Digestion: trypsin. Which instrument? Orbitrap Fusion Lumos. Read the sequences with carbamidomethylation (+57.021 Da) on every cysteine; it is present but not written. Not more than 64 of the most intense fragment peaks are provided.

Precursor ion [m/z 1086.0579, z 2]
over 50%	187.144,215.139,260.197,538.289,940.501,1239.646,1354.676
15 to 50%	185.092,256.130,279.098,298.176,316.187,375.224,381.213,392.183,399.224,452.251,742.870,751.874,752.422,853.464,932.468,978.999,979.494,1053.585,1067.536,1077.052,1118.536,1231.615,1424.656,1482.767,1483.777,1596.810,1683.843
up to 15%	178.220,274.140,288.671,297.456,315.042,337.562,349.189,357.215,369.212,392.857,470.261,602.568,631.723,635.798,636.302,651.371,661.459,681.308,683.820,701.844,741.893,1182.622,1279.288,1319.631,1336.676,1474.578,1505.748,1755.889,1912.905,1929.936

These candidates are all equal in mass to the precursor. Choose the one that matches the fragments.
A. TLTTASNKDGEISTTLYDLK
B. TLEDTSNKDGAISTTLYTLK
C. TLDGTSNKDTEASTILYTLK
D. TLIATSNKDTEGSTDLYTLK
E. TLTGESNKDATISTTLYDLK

Candidate A: TLTTASNKDGEISTTLYDLK.

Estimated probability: 99%
Peak assignments: {"187.144": "a(2)", "215.139": "b(2)", "256.130": "int(TTA-H2O)", "260.197": "y(2)", "274.140": "int(TTA)", "279.098": "int(YD)", "298.176": "b(3)-H2O", "316.187": "b(3)", "357.215": "y(3)-H2O", "375.224": "y(3)", "392.183": "int(LYD)", "399.224": "b(4)-H2O", "470.261": "b(5)-H2O", "538.289": "y(4)", "651.371": "y(5)", "701.844": "b(14)-NH3(2+)", "741.893": "y(13)(2+)", "751.874": "b(15)-H2O(2+)", "752.422": "y(6)", "853.464": "y(7)", "932.468": "b(9)", "940.501": "y(8)", "978.999": "y(18)(2+)", "979.494": "y(18)(2+) iso1", "1053.585": "y(9)", "1077.052": "p-H2O(2+)", "1118.536": "b(11)", "1182.622": "y(10)", "1231.615": "b(12)", "1239.646": "y(11)", "1336.676": "y(12)-H2O", "1354.676": "y(12)", "1482.767": "y(13)", "1483.777": "y(13) iso1", "1596.810": "y(14)", "1683.843": "y(15)"}